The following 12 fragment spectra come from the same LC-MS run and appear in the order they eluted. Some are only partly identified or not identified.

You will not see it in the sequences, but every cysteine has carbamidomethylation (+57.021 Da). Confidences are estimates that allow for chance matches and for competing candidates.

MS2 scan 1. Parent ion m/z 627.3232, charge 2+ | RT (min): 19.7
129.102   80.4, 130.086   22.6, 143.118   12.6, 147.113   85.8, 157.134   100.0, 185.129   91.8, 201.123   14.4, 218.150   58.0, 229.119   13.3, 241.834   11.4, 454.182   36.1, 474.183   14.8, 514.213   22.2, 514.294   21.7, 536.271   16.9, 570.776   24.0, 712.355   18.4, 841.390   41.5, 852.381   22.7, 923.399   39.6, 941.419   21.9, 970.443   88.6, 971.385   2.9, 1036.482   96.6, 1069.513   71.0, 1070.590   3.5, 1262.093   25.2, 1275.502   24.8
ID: LAVEETGKADAK, carrying a sodium ion in place of a proton (+21.982 Da) at an undetermined site - 90%
Protein match: phosphoserine phosphatase (FUT82_00625, A0A0B7GUH7); Measured neutral mass: 1252.632 Da
What each peak is:
m/z 147.113: y1
m/z 218.150: y2
m/z 712.355: y7
m/z 841.390: y8
m/z 970.443: y9
m/z 1069.513: y10
m/z 570.776: y11 2+
m/z 185.129: b2
m/z 1036.482: b10
m/z 129.102: y1-H2O
m/z 130.086: y1-NH3
m/z 201.123: y2-NH3
m/z 536.271: y5-H2O
m/z 157.134: a2
m/z 229.119: internal-VE

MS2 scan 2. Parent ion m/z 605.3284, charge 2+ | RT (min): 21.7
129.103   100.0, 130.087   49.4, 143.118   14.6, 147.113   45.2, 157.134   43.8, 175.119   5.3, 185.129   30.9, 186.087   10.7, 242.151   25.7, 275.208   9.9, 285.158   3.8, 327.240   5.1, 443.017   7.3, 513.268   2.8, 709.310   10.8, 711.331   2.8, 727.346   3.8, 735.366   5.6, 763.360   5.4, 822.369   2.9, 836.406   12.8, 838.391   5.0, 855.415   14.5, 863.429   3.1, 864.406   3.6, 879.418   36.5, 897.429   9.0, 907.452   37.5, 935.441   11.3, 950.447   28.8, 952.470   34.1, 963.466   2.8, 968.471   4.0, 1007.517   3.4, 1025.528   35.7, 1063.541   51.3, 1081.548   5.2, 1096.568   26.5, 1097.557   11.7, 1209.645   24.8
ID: LAGIQEETAKK and a sodium ion in place of a proton (+21.982 Da), position not fixed by the fragments - 90%
Protein match: Antigen TyF1 (FUT82_14230, A0A0B7GSH7); Measured neutral mass: 1208.642 Da
What each peak is:
m/z 147.113: y1
m/z 275.208: y2
m/z 855.415: y7
m/z 1025.528: y9
m/z 513.268: y9 2+
m/z 1096.568: y10
m/z 185.129: b2
m/z 242.151: b3
m/z 763.360: b7
m/z 864.406: b8
m/z 935.441: b9
m/z 1063.541: b10
m/z 129.103: y1-H2O
m/z 130.087: y1-NH3
m/z 838.391: y7-NH3
m/z 1007.517: y9-H2O
m/z 157.134: a2
m/z 735.366: a7
m/z 907.452: a9
m/z 1209.645: parent

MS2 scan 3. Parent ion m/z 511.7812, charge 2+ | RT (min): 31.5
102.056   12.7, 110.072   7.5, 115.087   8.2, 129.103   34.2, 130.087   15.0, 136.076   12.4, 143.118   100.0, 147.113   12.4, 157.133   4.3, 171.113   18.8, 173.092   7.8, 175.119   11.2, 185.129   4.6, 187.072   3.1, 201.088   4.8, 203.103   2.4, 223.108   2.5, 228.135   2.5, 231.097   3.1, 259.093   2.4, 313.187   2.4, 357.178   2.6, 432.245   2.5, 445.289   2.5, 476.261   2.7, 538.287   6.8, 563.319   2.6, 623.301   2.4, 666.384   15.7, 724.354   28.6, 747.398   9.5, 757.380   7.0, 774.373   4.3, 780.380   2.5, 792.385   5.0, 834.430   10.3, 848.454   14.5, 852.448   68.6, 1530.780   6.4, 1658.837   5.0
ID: unassigned
Measured neutral mass: 1021.548 Da

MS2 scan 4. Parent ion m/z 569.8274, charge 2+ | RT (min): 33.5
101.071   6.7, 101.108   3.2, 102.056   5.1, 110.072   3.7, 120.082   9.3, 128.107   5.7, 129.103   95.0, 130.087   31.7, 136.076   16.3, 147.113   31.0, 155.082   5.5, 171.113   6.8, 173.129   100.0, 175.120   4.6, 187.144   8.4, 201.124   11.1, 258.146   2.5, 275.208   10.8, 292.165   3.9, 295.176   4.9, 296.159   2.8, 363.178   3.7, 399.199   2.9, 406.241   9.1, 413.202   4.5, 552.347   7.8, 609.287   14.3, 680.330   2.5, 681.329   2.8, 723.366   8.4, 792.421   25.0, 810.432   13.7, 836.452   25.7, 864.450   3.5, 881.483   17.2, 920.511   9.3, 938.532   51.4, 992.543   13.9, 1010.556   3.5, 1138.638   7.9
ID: SIGTIDAALKK and a sodium ion in place of a proton (+21.982 Da), position not fixed by the fragments - 90%
Protein match: Flagellin (flaB, A0A0B7GSK7); Measured neutral mass: 1137.640 Da
What each peak is:
m/z 147.113: y1
m/z 275.208: y2
m/z 938.532: y9
m/z 201.124: b2
m/z 258.146: b3
m/z 609.287: b6
m/z 680.330: b7
m/z 864.450: b9
m/z 992.543: b10
m/z 129.103: y1-H2O
m/z 130.087: y1-NH3
m/z 173.129: a2
m/z 836.452: a9
m/z 171.113: internal-IG
m/z 101.108: imm K

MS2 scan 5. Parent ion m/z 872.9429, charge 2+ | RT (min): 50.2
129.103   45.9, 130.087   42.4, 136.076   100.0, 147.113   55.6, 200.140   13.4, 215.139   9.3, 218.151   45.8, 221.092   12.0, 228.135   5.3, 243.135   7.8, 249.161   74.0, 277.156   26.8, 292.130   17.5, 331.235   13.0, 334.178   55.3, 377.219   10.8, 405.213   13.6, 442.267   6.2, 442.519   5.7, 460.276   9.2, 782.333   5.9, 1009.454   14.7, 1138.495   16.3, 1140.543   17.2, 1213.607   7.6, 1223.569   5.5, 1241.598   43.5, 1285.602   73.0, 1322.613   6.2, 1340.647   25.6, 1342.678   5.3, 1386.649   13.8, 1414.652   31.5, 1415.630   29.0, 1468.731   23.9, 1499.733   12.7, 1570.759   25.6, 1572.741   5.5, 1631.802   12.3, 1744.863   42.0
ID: LYGAVTNQTLSDELAK plus a sodium ion in place of a proton (+21.982 Da), site not determined - 90%
Protein match: Large ribosomal subunit protein bL9 (rplI, A0A0B7GV99); Measured neutral mass: 1743.871 Da
What each peak is:
m/z 147.113: y1
m/z 218.151: y2
m/z 331.235: y3
m/z 460.276: y4
m/z 1140.543: y10
m/z 1241.598: y11
m/z 1468.731: y14
m/z 1631.802: y15
m/z 277.156: b2
m/z 334.178: b3
m/z 405.213: b4
m/z 1285.602: b12
m/z 1414.652: b13
m/z 129.103: y1-H2O
m/z 130.087: y1-NH3
m/z 200.140: y2-H2O
m/z 442.267: y4-H2O
m/z 249.161: a2
m/z 377.219: a4
m/z 1386.649: a13
m/z 215.139: internal-TL
m/z 221.092: internal-YG
m/z 228.135: internal-GAV
m/z 243.135: internal-EL
m/z 292.130: internal-YGA
m/z 136.076: imm Y

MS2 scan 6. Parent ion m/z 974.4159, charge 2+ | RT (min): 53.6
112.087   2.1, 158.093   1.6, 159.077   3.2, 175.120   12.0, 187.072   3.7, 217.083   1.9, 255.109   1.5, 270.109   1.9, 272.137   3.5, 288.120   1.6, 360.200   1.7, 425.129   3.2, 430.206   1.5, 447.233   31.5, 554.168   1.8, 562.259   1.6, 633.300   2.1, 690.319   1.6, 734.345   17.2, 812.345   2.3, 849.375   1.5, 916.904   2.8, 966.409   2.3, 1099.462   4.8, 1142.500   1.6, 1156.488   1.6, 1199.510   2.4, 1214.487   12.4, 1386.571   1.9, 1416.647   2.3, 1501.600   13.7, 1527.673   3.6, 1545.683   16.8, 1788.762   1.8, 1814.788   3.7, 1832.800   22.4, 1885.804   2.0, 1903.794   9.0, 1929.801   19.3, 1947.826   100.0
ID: DATDESIMTLDTADSANR, carrying a sodium ion in place of a proton (+21.982 Da) at an undetermined site - 90%
Protein match: Flagellin (flaB, A0A0B7GSK7); Measured neutral mass: 1946.817 Da
What each peak is:
m/z 175.120: y1
m/z 360.200: y3
m/z 447.233: y4
m/z 562.259: y5
m/z 633.300: y6
m/z 734.345: y7
m/z 849.375: y8
m/z 1545.683: y14
m/z 1832.800: y17
m/z 916.904: y17 2+
m/z 187.072: b2
m/z 288.120: b3
m/z 554.168: b5
m/z 1099.462: b10
m/z 1214.487: b11
m/z 1386.571: b13
m/z 1501.600: b14
m/z 158.093: y1-NH3
m/z 272.137: y2-NH3
m/z 430.206: y4-NH3
m/z 1527.673: y14-H2O
m/z 1814.788: y17-H2O
m/z 270.109: b3-H2O
m/z 159.077: a2
m/z 1947.826: parent
m/z 217.083: internal-TD
m/z 112.087: imm R-NH3

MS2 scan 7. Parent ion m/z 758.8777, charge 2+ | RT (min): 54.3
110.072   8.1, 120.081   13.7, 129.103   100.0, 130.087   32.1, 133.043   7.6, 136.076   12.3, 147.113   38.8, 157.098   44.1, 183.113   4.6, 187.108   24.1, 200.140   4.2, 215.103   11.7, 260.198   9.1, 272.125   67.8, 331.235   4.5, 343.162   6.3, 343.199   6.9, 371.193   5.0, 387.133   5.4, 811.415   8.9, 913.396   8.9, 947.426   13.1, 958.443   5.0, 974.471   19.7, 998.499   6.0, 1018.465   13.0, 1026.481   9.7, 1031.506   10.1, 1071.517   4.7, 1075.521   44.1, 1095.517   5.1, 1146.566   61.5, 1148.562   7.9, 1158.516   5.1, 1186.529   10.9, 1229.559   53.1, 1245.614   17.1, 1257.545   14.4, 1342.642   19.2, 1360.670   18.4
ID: no peptide assigned
Measured neutral mass: 1515.741 Da

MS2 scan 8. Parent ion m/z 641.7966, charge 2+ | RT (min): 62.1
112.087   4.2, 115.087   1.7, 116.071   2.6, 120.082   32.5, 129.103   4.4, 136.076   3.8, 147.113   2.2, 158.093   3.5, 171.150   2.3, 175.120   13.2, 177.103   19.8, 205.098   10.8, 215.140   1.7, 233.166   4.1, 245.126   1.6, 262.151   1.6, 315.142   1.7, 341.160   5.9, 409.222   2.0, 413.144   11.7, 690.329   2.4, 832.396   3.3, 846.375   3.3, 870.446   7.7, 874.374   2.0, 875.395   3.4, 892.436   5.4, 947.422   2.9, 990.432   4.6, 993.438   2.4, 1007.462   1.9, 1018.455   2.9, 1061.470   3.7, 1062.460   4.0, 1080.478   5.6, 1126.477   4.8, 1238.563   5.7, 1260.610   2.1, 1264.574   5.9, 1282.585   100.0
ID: GFADAAFATFSR, carrying a sodium ion in place of a proton (+21.982 Da) at an undetermined site - 90%
Protein match: Cytoplasmic filament protein A (cfpA, Q9RR47); Measured neutral mass: 1281.579 Da
What each peak is:
m/z 175.120: y1
m/z 262.151: y2
m/z 409.222: y3
m/z 870.446: y8
m/z 1007.462: y9
m/z 205.098: b2
m/z 413.144: b4
m/z 874.374: b9
m/z 158.093: y1-NH3
m/z 245.126: y2-NH3
m/z 990.432: y9-NH3
m/z 1061.470: y10-NH3
m/z 177.103: a2
m/z 846.375: a9
m/z 1282.585: parent
m/z 112.087: imm R-NH3
m/z 120.082: imm F

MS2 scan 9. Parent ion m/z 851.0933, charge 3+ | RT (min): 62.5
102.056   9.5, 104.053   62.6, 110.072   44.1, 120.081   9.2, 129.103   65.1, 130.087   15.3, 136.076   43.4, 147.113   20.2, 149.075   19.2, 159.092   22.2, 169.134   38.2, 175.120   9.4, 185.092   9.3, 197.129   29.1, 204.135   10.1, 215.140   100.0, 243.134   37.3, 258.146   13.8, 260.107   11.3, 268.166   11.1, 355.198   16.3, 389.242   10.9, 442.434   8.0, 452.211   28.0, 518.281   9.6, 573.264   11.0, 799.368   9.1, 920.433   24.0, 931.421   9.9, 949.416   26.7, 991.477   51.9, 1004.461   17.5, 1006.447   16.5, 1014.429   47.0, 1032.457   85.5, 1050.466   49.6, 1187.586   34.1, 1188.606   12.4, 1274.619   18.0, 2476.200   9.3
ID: EIMSHVDHTLLSPVASWEEIEK at M+1 - 90%
Formula: C113H176N28O37S; Calculated mass: 2549.2472 Da; Backbone bonds with an ion: 10 of 21; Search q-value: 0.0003; Protein match: Deoxyribose-phosphate aldolase (deoC, A0AAE6IUU8); Measured neutral mass: 2550.258 Da (M+1 peak)
What each peak is:
m/z 147.113: y1
m/z 389.242: y3
m/z 518.281: y4
m/z 920.433: y7
m/z 991.477: y8
m/z 1187.586: y10
m/z 1274.619: y11
m/z 243.134: b2
m/z 949.416: b8
m/z 1050.466: b9
m/z 129.103: y1-H2O
m/z 130.087: y1-NH3
m/z 258.146: y2-H2O
m/z 452.211: y7-NH3 2+
m/z 931.421: b8-H2O
m/z 1032.457: b9-H2O
m/z 573.264: b10-H2O 2+
m/z 102.056: a1
m/z 215.140: a2
m/z 169.134: internal-PV-CO
m/z 185.092: internal-SP
m/z 197.129: internal-PV
m/z 268.166: internal-PVA
m/z 355.198: internal-SPVA
m/z 104.053: imm M
m/z 110.072: imm H
m/z 159.092: imm W

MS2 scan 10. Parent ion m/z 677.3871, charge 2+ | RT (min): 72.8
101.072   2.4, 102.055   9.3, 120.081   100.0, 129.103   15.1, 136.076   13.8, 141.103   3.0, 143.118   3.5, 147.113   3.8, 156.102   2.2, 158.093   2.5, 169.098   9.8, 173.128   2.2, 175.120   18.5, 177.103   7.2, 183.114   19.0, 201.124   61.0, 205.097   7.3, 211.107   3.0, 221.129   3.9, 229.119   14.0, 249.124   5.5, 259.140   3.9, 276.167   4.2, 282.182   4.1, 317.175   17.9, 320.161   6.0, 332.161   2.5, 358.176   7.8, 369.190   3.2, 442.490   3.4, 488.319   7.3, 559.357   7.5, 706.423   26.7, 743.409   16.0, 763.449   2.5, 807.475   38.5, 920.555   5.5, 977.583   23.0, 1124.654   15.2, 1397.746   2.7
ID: EVFGLTFALVTR at M+1 - 99%
Formula: C64H101N15O17; Calculated mass: 1351.7500 Da; Backbone bonds with an ion: 9 of 11; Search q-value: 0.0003; Protein match: Tyrosine--tRNA ligase (tyrS, A0A0B7H1I0); Measured neutral mass: 1352.760 Da (M+1 peak)
What each peak is:
m/z 175.120: y1
m/z 276.167: y2
m/z 488.319: y4
m/z 559.357: y5
m/z 706.423: y6
m/z 807.475: y7
m/z 920.555: y8
m/z 977.583: y9
m/z 1124.654: y10
m/z 229.119: b2
m/z 158.093: y1-NH3
m/z 259.140: y2-NH3
m/z 211.107: b2-H2O
m/z 358.176: b3-H2O
m/z 102.055: a1
m/z 201.124: a2
m/z 177.103: internal-FG-CO
m/z 205.097: internal-FG
m/z 221.129: internal-TF-CO
m/z 249.124: internal-TF
m/z 320.161: internal-TFA
m/z 120.081: imm F

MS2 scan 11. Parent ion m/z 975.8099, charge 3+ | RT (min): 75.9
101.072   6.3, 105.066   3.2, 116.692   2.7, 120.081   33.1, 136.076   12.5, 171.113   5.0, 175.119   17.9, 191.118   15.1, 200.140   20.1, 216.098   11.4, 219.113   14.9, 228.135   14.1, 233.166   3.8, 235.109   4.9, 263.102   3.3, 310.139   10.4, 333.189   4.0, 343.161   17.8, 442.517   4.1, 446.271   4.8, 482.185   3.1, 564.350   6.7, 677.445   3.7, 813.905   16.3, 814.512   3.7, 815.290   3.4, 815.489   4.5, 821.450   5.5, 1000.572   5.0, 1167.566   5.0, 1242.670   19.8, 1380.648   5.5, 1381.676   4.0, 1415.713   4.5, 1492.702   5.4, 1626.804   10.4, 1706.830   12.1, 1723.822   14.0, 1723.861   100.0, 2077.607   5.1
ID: AFSQYDFLQTPPDGDGNAWHLYLLR at M+1 - 90%
Formula: C136H190N34O39; Calculated mass: 2923.3929 Da; Backbone bonds with an ion: 7 of 24; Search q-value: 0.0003; Protein match: DegT/DnrJ/EryC1/StrS aminotransferase family protein (spsC, A0A0B7GWZ4); Measured neutral mass: 2924.408 Da (M+1 peak)
What each peak is:
m/z 175.119: y1
m/z 564.350: y4
m/z 1000.572: y7
m/z 1242.670: y10
m/z 1626.804: y14
m/z 813.905: y14 2+
m/z 1723.861: y15
m/z 219.113: b2
m/z 1706.830: y15-NH3
m/z 191.118: a2
m/z 216.098: internal-SQ
m/z 235.109: internal-FS
m/z 263.102: internal-DF
m/z 310.139: internal-PPD
m/z 482.185: internal-PPDGD
m/z 101.072: imm Q
m/z 120.081: imm F
m/z 136.076: imm Y

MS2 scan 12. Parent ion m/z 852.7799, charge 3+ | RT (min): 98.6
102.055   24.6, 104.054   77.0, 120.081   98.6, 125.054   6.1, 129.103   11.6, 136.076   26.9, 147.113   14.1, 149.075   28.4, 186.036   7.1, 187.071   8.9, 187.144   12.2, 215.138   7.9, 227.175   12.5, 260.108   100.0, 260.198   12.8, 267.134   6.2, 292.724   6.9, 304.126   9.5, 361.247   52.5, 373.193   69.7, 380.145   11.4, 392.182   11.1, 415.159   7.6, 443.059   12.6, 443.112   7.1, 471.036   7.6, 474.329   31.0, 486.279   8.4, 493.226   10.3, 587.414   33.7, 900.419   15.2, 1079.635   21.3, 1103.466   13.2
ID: MQLIN(+0.98)GNQMGELFTDYILLTLK - 70%; alternatively MQLINGN(+0.98)QMGELFTDYILLTLK - 10%
Protein match: Phospho-sugar mutase (pgcA, A0A0B7H150); Measured neutral mass: 2555.318 Da
What each peak is under the best match:
m/z 147.113: y1
m/z 260.198: y2
m/z 361.247: y3
m/z 474.329: y4
m/z 587.414: y5
m/z 1079.635: y9
m/z 260.108: b2
m/z 373.193: b3
m/z 486.279: b4
m/z 900.419: b8
m/z 129.103: y1-H2O
m/z 187.071: internal-GE
m/z 187.144: internal-LT-CO
m/z 215.138: internal-LT
m/z 227.175: internal-LI
m/z 380.145: internal-TDY
m/z 392.182: internal-DYI
m/z 415.159: internal-N(+0.98)GNQ
m/z 102.055: imm E
m/z 104.054: imm M
m/z 120.081: imm F
m/z 136.076: imm Y

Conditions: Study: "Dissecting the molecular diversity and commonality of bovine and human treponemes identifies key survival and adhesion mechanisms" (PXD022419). Conditions of this sample: material: cell pellet. Protein digestion was performed with trypsin. Measured on Q Exactive.